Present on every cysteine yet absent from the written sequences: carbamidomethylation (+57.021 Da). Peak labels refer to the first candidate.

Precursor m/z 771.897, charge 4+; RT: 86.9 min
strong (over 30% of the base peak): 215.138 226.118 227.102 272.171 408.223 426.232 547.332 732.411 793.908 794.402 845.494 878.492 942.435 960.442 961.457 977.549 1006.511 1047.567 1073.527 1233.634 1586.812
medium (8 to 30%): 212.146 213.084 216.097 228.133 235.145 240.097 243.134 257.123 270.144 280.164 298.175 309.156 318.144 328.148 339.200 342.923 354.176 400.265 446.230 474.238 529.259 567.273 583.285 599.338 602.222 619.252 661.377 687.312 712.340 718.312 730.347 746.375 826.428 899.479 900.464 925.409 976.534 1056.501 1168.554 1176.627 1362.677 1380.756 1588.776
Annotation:
y2 +PR	272.171
y3 +K	400.265
y4 +F	547.332
y5 +N	661.377
y6 +A	732.411
y7 +L	845.494
y8 +M	976.534
y9 +A	1047.567
y10 +E	1176.627
y11 +G	1233.634
y14 +PQQ	1586.812
y14++	793.908
y18++	1006.511
b2 +EI	243.134
b5 +VKE	599.338
b8 +CSN	960.442
b9 +I	1073.527
b8-H2O	942.435
b9-NH3	1056.501
b21-NH3++	1168.554
a2	215.138
int(SQ)	216.097
int(QP)	226.118
int(NI)	228.133
int(QQ)	257.123
int(PLS-H2O)	280.164
int(PLS)	298.175
int(QPQ)	354.176
int(PLSQ)	426.232
Possible sequences:
  EIVKECSNIPLSQPQQGEAMLANFKPR - almost certain, 99%
Chemical formula: C133H218N38O42S2 | Matched intensity: 62% | Bond coverage: 15 of 26 | Species: Homo sapiens | Measured neutral mass: 3083.559 Da | Order taken from the database: E1-I2, V3-E5, C6-N8, P10-Q13, P14-Q16, P26-R27

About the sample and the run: The sample was sourced from Homo sapiens. Conditions of this sample: material: cultured cells; fraction: HILIC fraction 13. enzyme=trypsin. Note that fragmentation was by HCD.